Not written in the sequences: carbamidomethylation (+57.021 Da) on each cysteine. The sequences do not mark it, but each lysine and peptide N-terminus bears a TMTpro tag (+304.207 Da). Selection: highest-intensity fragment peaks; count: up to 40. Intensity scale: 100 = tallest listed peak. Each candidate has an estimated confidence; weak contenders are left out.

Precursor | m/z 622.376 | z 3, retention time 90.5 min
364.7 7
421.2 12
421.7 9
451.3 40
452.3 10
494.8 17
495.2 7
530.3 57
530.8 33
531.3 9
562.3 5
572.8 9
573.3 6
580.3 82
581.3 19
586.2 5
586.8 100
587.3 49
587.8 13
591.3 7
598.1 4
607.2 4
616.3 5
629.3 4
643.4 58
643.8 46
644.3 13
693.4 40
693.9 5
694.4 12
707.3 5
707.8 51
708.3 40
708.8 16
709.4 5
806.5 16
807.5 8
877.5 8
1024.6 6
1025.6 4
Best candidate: SGAAHLFALLEK - firm, 99%
Monoisotopic mass: 1864.1068 Da | Intensity explained: 65% | Cleavages seen: 8 of 11 | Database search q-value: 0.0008 | Precursor neutral mass: 1864.106 Da
Assigned peaks:
364.7 → b5++
421.7 → b6++
451.3 → y1
452.3 → y1 13C
494.8 → b7++
530.3 → b8++
562.3 → y2-H2O
573.3 → b4-H2O
580.3 → y2
581.3 → y2 13C
586.8 → b9++
591.3 → b4
643.4 → b10++
693.4 → y3
707.8 → b11++
806.5 → y4
807.5 → y4 13C
877.5 → y5
1024.6 → y6
1025.6 → y6 13C

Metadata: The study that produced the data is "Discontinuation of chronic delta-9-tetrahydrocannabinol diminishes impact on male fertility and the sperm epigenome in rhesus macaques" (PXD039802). Sample species: Macaca mulatta. Proteins were cut into peptides with trypsin. Mass spectrometer: Orbitrap Fusion. Fragment tolerance: 0.5 m/z.